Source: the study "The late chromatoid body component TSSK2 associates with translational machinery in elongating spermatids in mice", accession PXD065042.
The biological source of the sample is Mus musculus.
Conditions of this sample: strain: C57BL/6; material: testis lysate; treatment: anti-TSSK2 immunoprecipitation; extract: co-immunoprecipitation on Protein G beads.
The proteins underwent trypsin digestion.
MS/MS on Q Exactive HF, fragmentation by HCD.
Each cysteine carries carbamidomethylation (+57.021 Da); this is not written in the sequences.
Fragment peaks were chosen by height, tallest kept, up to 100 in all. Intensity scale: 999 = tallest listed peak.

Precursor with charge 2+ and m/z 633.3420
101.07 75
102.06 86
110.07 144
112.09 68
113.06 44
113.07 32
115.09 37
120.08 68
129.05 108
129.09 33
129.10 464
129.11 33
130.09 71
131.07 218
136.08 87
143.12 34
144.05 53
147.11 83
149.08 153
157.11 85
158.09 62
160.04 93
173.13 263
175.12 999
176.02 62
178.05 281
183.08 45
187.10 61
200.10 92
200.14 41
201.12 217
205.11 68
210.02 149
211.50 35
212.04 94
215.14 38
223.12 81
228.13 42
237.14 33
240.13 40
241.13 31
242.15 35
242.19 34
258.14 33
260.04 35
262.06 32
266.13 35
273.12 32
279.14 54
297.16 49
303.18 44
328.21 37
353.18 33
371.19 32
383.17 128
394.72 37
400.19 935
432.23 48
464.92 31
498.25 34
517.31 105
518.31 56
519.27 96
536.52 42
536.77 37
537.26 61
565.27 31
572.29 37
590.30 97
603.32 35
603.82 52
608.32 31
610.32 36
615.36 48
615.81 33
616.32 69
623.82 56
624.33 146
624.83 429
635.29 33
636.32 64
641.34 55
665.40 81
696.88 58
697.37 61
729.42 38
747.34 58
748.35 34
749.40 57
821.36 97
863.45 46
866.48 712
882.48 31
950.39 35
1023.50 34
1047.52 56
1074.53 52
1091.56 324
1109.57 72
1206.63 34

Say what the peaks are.
m/z 110.07: immonium H
m/z 112.09: immonium R-NH3
m/z 129.11: a1
m/z 157.11: y1-H2O
m/z 158.09: y1-NH3
m/z 175.12: y1
m/z 200.14: int(LN-CO)
m/z 228.13: int(LN)
m/z 237.14: int(HV)
m/z 273.12: y2-NH3
m/z 383.17: b4-NH3
m/z 400.19: b4
m/z 432.23: b8++
m/z 537.26: b5
m/z 608.32: a6
m/z 624.33: precursor-H2O++
m/z 624.83: precursor-NH3++
m/z 636.32: b6
m/z 729.42: y6
m/z 749.40: b7
m/z 863.45: b8
m/z 866.48: y7
m/z 1074.53: b10-NH3
m/z 1091.56: b10
m/z 1109.57: y10

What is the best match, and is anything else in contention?
1. RGADHVLNLDR [0.99]

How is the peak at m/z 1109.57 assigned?
m/z 1109.57: y10, the last 10 residues (GADHVLNLDR), charge 1+.

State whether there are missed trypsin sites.
1 missed: after R1.

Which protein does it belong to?
Testis-specific serine kinase substrate (Tsks, O54887), residues 426 to 436.